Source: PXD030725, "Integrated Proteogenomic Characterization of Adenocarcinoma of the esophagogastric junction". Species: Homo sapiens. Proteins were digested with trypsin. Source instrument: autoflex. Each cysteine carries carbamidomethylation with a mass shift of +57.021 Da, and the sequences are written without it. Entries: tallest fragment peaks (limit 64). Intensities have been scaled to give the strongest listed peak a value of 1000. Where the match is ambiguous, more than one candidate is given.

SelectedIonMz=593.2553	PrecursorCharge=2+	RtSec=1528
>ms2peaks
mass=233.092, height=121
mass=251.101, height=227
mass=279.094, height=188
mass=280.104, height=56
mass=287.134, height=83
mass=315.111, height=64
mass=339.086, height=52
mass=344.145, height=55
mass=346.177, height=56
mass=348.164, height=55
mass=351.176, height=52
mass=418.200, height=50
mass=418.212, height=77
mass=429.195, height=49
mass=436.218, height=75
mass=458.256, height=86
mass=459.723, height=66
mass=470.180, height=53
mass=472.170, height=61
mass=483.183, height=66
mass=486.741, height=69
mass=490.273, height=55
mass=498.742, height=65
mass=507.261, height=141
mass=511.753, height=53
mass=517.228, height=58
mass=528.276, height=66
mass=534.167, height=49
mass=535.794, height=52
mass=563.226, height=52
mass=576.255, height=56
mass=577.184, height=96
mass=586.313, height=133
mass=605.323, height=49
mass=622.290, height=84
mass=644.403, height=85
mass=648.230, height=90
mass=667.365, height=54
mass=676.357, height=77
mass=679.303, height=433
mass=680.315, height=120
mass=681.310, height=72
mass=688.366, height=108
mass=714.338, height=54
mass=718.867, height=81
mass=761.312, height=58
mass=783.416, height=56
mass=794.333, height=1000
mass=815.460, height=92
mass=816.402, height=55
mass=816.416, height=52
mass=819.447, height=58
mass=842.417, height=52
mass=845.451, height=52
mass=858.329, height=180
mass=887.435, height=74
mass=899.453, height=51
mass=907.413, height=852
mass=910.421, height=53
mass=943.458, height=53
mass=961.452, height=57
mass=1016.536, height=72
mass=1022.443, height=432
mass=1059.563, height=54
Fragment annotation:
436.218: y4
507.261: y5 +A
622.290: y6 +D
679.303: y7 +G
794.333: y8 +D
907.413: y9 +L
1022.443: y10 +D
279.094: b2 +YD
418.212: y4-H2O
251.101: a2
344.145: int(DLD)
First choice: YDLDGDASMAK - 99%
PTMs: none; Chemical formula: C49H76N12O20S; Error: -5.0 ppm; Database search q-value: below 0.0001; Precursor neutral mass: 1184.496 Da; Order not shown by the fragments: S8-K11